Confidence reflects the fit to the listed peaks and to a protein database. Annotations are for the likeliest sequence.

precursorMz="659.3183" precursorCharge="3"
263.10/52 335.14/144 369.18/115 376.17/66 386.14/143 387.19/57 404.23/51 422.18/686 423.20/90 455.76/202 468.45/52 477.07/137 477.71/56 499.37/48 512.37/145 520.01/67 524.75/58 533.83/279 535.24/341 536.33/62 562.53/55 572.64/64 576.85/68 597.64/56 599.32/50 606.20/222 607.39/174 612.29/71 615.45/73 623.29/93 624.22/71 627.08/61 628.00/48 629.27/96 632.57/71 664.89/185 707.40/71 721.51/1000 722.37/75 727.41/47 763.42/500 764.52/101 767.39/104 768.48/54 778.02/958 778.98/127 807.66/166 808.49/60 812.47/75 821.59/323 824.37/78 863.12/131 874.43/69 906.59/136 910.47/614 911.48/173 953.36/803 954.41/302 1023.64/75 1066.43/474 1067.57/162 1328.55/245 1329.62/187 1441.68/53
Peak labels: b12²⁺ at 721.51; b13²⁺ at 778.02; b8 at 953.36; y4 at 422.18; y8 at 910.47; y7 at 763.42; b9 at 1066.43; y5 at 535.24; b14²⁺ at 821.59; b8 M+1 at 954.41; b9²⁺ at 533.83; b11 at 1328.55; y8²⁺ at 455.76; b11 M+1 at 1329.62; b11²⁺ at 664.89; y8 M+1 at 911.48; b9 M+1 at 1067.57; y9²⁺ at 512.37; y3 at 335.14; b8²⁺ at 477.07; b16-H2O²⁺ at 906.59; b15-H2O²⁺ at 863.12; b3-H2O at 369.18; b6 at 767.39; y7 M+1 at 764.52; y4 M+1 at 423.20; b7 at 824.37; b14-H2O²⁺ at 812.47; y9 at 1023.64; y10²⁺ at 576.85; y5 M+1 at 536.33; b3 at 387.19; b6 M+1 at 768.48; b12 at 1441.68; y4-H2O at 404.23
Candidates:
1) [-17.0265]-QQFHNEGEIFDILSTSK (prob. 0.99)
PTMs: cyclisation to pyroglutamate on the N-terminus
Molecular formula: C88H130N22O30
Calculated monoisotopic mass: 1974.9323 Da
Mass error: +0.4 ppm
Cleavages seen: 10 of 16
Protein's organism: Saccharomyces cerevisiae

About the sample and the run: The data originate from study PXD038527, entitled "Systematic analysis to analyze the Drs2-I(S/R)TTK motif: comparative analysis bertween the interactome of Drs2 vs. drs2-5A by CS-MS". This one is from Saccharomyces cerevisiae. The sample was digested using trypsin. Instrument: LTQ Orbitrap Velos (fragmentation by CID). Fragment masses are of low resolution, good to about 0.5 m/z.